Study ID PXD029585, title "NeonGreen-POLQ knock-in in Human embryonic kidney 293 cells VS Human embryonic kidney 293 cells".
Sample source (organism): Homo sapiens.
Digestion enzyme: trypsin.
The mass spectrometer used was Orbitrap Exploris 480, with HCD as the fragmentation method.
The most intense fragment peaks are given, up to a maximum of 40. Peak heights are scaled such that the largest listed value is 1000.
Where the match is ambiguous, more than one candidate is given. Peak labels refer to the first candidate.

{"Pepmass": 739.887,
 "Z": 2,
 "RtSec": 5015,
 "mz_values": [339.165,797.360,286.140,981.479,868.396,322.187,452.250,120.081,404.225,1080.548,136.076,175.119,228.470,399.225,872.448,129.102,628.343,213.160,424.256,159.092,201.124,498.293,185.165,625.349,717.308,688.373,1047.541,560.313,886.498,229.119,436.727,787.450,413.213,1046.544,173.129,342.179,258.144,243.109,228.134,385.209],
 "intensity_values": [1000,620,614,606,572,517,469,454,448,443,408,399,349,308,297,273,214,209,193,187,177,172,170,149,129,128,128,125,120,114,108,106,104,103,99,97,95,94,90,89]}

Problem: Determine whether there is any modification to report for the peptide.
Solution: No modifications to list.

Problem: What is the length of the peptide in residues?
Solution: Residues: 14.

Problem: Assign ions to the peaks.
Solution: 120.08 -> F immonium, 173.13 -> internal TV-CO, 175.12 -> y1+, 185.17 -> internal VI-CO, 201.12 -> internal TV, 213.16 -> internal VI, 258.14 -> a3+, 286.14 -> b3+, 322.19 -> y2+, 399.23 -> b4+, 498.29 -> b5+, 797.36 -> y7+, 868.40 -> y8+, 981.48 -> y9+, 1080.55 -> y10+

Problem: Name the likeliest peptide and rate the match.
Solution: ADVIVLAGTVCDFR
Est. probability: 0.99

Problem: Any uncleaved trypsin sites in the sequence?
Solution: No missed sites.

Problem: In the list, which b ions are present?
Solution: b3, b4 and b5.

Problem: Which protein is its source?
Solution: 2-hydroxyacyl-CoA lyase 2 (ILVBL, A1L0T0), residues 344 to 357.